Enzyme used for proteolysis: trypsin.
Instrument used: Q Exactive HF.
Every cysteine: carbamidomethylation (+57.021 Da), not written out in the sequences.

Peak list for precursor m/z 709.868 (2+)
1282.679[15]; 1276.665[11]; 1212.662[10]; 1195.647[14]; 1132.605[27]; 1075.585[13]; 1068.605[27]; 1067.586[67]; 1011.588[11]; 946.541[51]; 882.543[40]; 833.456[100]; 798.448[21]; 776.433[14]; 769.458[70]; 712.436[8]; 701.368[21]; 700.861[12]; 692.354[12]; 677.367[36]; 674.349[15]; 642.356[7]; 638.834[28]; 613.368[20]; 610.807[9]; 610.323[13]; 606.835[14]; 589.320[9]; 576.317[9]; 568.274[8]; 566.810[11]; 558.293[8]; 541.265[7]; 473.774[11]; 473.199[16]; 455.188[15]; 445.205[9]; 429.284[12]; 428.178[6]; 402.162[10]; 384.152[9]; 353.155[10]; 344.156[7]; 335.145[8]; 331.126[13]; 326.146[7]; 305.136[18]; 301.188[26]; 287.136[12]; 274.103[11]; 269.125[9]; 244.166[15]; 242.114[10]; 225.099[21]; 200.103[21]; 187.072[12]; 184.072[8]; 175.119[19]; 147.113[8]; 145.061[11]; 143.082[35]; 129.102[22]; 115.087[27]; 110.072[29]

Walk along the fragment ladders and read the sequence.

Taking the precursor at m/z 709.868 with its charge of 2+, we get a neutral mass of 1417.721 Da.

With water plus a proton (19.018) as the starting point, the y ladder from the C-terminus reads:
y1 147.113: +128.095 = K
y2 244.166: +97.053 = P
y3 301.188: +57.022 = G
y4 429.284: +128.096 = K
y5 576.317: +147.033 = M(+15.99)
y6 677.367: +101.050 = T
y7 776.433: +99.066 = V
y8 833.456: +57.023 = G
y9 946.541: +113.085 = L/I
y10 1075.585: +129.044 = E
y11 1132.605: +57.020 = G
y13 1276.665: +144.060 = a gap that could be G + S
How far from the last y ion to MH+? 142.06 = possibly A + A

b series from the N-terminal end, starting value H+ (1.007):
b2 143.082: +142.075 = possibly A + A
b3 200.103: +57.021 = G
b4 287.136: +87.033 = S
b5 344.156: +57.020 = G
b6 473.199: +129.043 = E

These singly charged ions give only part of the sequence: [142.075]GSGELGVTM(+15.99)KGPK. L = Leu or Ile.

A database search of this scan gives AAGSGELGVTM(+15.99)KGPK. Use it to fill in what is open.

- AA: calculated 142.074, observed 142.075
Peptide mass: 1417.724 Da (calculated).

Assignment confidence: 99%
Labelled peaks:
- 147.113: y1
- 244.166: y2
- 301.188: y3
- 429.284: y4
- 576.317: y5
- 677.367: y6
- 776.433: y7
- 833.456: y8
- 946.541: y9
- 473.774: y9^2
- 1075.585: y10
- 1132.605: y11
- 566.810: y11^2
- 610.323: y12^2
- 1276.665: y13
- 638.834: y13^2
- 674.349: y14^2
- 143.082: b2
- 200.103: b3
- 287.136: b4
- 344.156: b5
- 473.199: b6
- 129.102: y1-H2O
- 613.368: y6-CH4SO
- 712.436: y7-CH4SO
- 769.458: y8-CH4SO
- 882.543: y9-CH4SO
- 1011.588: y10-CH4SO
- 1068.605: y11-CH4SO
- 558.293: y11-NH3^2
- 1212.662: y13-CH4SO
- 606.835: y13-CH4SO^2
- 642.356: y14-CH4SO^2
- 269.125: b4-H2O
- 326.146: b5-H2O
- 455.188: b6-H2O
- 568.274: b7-H2O
- 115.087: a2
- 445.205: a6
- 700.861: prec-H2O^2
- 145.061: int(GS)
- 187.072: int(GE)
- 274.103: int(SGE)
- 331.126: int(GSGE)